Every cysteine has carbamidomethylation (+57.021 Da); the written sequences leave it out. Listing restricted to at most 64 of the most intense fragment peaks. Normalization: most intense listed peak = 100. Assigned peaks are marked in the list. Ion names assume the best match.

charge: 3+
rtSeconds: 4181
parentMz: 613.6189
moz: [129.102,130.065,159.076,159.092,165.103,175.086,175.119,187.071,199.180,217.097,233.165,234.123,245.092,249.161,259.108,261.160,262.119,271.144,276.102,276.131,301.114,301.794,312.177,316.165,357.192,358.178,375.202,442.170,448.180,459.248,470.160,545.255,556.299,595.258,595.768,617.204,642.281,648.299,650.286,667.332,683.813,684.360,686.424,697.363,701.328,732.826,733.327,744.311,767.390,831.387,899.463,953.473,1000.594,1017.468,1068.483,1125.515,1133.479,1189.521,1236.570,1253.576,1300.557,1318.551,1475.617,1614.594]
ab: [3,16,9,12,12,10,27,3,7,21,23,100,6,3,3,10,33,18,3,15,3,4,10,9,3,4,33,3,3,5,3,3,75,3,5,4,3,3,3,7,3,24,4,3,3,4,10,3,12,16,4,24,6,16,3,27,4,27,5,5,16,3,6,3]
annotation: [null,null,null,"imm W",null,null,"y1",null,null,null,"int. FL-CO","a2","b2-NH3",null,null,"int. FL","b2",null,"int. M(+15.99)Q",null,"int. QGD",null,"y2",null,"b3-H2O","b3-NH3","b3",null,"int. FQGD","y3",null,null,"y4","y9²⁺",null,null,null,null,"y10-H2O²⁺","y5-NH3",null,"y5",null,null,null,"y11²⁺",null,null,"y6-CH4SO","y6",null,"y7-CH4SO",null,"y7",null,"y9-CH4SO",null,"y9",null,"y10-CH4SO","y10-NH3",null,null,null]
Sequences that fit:
#1 NFLFQGDWM(+15.99)QPFHR | very high
Modified residues: oxidation on M9; Molecular formula: C86H115N23O21S; Calculated monoisotopic mass: 1837.8359 Da; Precursor error: -0.5 ppm; Backbone bonds with an ion: 10 of 13; Source protein: Carboxypeptidase (SMACR_01911, A0A8S8ZX07); Observed mass: 1837.835 Da; Order taken from the database: N1-F2, F4-Q5, G6-D7

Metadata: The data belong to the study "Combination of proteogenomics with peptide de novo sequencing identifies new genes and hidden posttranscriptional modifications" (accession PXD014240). The sample analysed here came from Sordaria macrospora. Conditions of this sample: strain: R19027 (wild type); genotype: wild type; genome: PRJNA391581; material: mycelium; time: 7 days; medium: BMM liquid medium; method: trypsin digestion, pH 8. Protease used: trypsin.